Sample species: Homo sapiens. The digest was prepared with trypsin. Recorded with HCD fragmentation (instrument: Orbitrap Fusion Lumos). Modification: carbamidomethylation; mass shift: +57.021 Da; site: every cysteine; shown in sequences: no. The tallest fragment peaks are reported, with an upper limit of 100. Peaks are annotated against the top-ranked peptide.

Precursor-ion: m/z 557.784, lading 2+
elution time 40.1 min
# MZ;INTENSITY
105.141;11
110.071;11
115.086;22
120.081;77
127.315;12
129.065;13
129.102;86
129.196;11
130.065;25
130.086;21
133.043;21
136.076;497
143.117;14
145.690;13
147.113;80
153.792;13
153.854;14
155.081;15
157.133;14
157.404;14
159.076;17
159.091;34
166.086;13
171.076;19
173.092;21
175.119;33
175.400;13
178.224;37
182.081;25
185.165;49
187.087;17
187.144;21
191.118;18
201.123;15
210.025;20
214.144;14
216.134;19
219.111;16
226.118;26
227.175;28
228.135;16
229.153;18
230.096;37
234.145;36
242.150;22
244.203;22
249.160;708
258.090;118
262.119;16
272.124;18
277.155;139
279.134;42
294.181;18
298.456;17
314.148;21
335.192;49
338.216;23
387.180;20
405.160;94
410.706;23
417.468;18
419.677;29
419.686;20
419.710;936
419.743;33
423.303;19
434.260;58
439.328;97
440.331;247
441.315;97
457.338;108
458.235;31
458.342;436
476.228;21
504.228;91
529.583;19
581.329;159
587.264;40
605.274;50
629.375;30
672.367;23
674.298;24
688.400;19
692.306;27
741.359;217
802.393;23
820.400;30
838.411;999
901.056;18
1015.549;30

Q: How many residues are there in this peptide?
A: 9 residues long.

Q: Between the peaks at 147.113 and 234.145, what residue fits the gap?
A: The difference is 87.032, which corresponds to serine (S), residue mass 87.032.

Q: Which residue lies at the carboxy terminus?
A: Lysine, written K.

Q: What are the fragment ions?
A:
147.113 → y1
234.145 → y2
335.192 → y3
434.260 → y4
581.329 → y5
741.359 → y6
838.411 → y7
419.710 → y7^2+
277.155 → b2
129.102 → y1-18
130.086 → y1-17
216.134 → y2-18
820.400 → y7-18
410.706 → y7-18^2+
249.160 → a2
201.123 → VT internal
230.096 → PC-28 internal
258.090 → PC internal
405.160 → PCF internal
504.228 → PCFV internal
605.274 → PCFVT internal
692.306 → PCFVTS internal
120.081 → F immonium
133.043 → C(cam) immonium
136.076 → Y immonium

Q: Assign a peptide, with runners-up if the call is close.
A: YLPCFVTSK (prob. 99%)

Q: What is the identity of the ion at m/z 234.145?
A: m/z 234.145 is y2: the last 2 residues (SK), charge 1+.

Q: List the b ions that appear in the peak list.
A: b2.

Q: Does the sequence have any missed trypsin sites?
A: Zero missed sites.

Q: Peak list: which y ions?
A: y1, y2, y3, y4, y5, y6 and y7.